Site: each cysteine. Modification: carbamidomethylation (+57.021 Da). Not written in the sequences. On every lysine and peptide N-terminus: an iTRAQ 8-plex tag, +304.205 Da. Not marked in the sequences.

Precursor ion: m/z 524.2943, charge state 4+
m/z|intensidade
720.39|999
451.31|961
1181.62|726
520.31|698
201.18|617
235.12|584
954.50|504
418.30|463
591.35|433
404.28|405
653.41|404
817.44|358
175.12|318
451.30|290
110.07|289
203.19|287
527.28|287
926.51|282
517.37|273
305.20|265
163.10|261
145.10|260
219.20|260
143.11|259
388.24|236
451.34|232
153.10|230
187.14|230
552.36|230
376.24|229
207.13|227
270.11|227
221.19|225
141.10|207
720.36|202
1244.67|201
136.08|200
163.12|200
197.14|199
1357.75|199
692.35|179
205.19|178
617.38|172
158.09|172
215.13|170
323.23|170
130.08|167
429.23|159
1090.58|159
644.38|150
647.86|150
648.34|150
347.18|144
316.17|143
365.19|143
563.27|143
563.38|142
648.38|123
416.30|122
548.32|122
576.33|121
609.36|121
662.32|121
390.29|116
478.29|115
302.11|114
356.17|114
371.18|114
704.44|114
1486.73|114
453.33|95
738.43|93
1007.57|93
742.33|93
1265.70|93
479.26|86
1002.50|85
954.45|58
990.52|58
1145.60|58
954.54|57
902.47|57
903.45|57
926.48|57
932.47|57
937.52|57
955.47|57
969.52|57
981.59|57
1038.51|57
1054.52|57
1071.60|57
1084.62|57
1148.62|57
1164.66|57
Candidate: TNAEPHVQLFTTK
Conf.: 0.99
Molecular formula: C80[13C]14H152N24[15N]2O27; Monoisotopic mass: 2093.1731 Da; Cleavages seen: 11 of 12; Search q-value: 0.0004; Precursor neutral mass: 2093.148 Da
Labelled peaks:
* 110.07 = H immonium
* 451.31 = y1
* 520.31 = b2
* 527.28 = b7²⁺
* 552.36 = y2
* 591.35 = b3
* 647.86 = b9²⁺
* 653.41 = y3
* 720.39 = b4
* 817.44 = b5
* 954.50 = b6
* 1181.62 = b8
* 1357.75 = y9-NH3

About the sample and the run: Sample organism: Arachis hypogaea. Experimental condition: run type: fraction series; material: shell; extract: high-pH reversed-phase peptide fraction; itraq channels: mixed treatment conditions. Protease: trypsin. Data were collected on TripleTOF 5600.